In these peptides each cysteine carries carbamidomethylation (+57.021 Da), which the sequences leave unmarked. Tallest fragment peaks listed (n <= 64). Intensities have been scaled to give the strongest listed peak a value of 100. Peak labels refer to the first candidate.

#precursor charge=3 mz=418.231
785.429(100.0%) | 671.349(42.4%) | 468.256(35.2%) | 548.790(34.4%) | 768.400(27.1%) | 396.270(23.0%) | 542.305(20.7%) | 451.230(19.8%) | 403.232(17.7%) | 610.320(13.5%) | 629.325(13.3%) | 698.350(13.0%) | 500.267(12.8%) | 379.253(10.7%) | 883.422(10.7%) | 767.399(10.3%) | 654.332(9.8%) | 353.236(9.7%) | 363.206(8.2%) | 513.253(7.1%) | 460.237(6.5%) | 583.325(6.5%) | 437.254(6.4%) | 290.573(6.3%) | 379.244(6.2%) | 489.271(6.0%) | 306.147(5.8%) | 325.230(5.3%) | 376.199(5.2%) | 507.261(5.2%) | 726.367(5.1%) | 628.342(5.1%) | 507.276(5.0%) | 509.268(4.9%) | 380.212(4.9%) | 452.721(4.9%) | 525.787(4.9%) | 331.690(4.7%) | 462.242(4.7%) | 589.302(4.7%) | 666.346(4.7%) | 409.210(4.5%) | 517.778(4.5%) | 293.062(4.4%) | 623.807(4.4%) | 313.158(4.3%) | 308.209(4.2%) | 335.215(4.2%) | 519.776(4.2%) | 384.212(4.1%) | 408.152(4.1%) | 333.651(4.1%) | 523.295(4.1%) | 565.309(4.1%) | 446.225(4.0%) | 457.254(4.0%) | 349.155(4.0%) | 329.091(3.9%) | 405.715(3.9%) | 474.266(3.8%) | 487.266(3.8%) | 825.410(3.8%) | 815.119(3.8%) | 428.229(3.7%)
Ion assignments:
* 325.230 = a(3)+
* 335.215 = b(3)-H2O+
* 353.236 = b(3)+
* 384.212 = y(6)-H2O++
* 403.232 = y(3)+
* 409.210 = internal PVDP
* 451.230 = b(4)-NH3+
* 468.256 = b(4)+
* 500.267 = y(8)++
* 542.305 = y(4)-NH3+
* 548.790 = y(9)++
* 565.309 = b(5)+
* 671.349 = y(5)-NH3+
* 768.400 = y(6)-NH3+
* 785.429 = y(6)+
* 883.422 = y(7)-NH3+
Shortlist: {"RPVDPERVER": "near certain"}
PTMs: none
Formula: C52H89N19O17
Monoisotopic mass: 1251.6684 Da
Explained intensity: 55%
Bonds covered: 6 of 9
From protein: Transcriptional repressor NrdR (nrdR, B8H533)
Protein positions: 77-86
Residues whose order the peaks leave open: E6-R7, V8-R10

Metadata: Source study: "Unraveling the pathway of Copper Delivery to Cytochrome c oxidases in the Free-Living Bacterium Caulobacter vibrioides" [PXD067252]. The sample comes from Caulobacter vibrioides NA1000. Digest: trypsin. Acquired on timsTOF Pro.